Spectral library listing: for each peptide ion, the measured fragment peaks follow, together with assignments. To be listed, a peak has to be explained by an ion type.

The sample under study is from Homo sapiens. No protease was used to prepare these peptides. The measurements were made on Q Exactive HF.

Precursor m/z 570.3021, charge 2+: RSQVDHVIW
```text
- [84.045,22] <Q-NH3 immonium>
- [86.097,119] <L/I immonium>
- [110.072,119] <H immonium>
- [159.092,27] <W immonium>
- [205.097,70] <y1>
- [318.180,42] <y2>
- [586.293,230] <b5>
- [695.356,175] <a6>
- [723.352,999] <b6>
- [794.425,129] <a7>
- [822.423,201] <b7>
```
Assignment confidence: firm, 99%